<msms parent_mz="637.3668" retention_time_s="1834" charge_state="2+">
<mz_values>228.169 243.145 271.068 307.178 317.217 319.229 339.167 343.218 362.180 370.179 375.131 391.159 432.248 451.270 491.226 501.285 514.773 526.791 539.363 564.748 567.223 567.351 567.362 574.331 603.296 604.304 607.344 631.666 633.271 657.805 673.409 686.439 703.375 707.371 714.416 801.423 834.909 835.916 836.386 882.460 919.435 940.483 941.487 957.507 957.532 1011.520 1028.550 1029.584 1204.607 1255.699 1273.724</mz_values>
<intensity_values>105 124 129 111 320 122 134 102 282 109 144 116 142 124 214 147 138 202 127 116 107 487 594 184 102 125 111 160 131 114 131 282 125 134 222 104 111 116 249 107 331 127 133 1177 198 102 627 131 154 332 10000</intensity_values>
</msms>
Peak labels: 228.169 = y2-H2O; 317.217 = y3; 432.248 = y4; 451.270 = b4-NH3; 514.773 = b9++; 539.363 = a5; 567.362 = b5; 707.371 = y6; 714.416 = b6; 940.483 = b8-NH3; 941.487 = b8-NH3 isotope; 957.507 = b8; 1011.520 = b9-NH3; 1028.550 = b9; 1273.724 = precursor
Best hit: RPTLVFQDAVK [very strong, 99%]
Share of listed intensity explained: 70%; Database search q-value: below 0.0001; From protein: GlcG-family protein (CCNA_02263, A0A0H3C8M6); Position in protein: 101-111; Neutral mass: 1272.719 Da; Order not fixed by the main ion series: R1-V5, V10-K11

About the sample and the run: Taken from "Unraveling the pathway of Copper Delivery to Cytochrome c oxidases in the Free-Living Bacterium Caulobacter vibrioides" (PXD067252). The sample was obtained from Caulobacter vibrioides NA1000. Sample details: strain: NA1000; material: whole cells. Enzymatic digestion was performed using trypsin. MS instrument: timsTOF Pro.